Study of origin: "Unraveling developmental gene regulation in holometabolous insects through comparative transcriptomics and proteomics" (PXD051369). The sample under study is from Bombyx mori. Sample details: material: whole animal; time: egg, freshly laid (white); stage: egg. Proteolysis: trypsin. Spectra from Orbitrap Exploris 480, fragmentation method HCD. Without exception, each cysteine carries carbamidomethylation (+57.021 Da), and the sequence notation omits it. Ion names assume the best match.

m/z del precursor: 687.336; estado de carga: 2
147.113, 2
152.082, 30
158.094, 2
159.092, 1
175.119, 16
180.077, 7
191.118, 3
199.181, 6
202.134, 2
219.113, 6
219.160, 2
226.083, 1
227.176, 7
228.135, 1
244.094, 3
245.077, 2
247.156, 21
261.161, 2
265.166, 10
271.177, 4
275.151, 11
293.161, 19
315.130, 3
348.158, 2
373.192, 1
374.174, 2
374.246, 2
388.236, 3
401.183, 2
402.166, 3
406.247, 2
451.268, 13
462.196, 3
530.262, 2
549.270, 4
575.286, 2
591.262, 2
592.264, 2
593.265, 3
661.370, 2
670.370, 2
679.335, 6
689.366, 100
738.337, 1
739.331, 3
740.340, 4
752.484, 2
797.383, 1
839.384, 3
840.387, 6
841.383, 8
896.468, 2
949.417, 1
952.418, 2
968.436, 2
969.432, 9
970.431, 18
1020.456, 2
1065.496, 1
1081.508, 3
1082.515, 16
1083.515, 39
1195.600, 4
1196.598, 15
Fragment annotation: 175.12 -> y1+ +R, 591.26 -> y6+, 738.34 -> y7+ +F, 839.38 -> y8+ +T, 1081.51 -> y10+ +IE, 180.08 -> b1+ +[+42.0106]-H, 293.16 -> b2+ +L, 406.25 -> b3+ +I, 158.09 -> y1-NH3+, 275.15 -> b2-H2O+, 388.24 -> b3-H2O+, 152.08 -> a1+, 265.17 -> a2+
Match: [+42.0106]-HLIETFGGAACR, probability 85%
Mods: acetylation on the N-terminus
Cleavages seen: 7 of 11
Order taken from the database: G7-C11